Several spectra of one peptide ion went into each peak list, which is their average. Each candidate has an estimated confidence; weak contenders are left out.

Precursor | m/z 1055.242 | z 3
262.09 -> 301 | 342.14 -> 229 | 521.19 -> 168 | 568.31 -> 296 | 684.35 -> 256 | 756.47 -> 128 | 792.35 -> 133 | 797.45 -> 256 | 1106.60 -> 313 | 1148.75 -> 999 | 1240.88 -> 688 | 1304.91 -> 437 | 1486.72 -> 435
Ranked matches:
#1 ALTQAAQLAGINVLSLINEHAGAALQYGIDK | 0.60
Peak labels: y2 262.09 | b7 684.35 | y15-NH3^2+ 792.35 | b8 797.45 | y11 1106.60 | y22^2+ 1148.75 | y24^2+ 1240.88 | y25^2+ 1304.91 | y14 1486.72

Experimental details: This sample is of Zea mays origin. Fragmentation: HCD. Fragment m/z values are accurate only to about 0.5.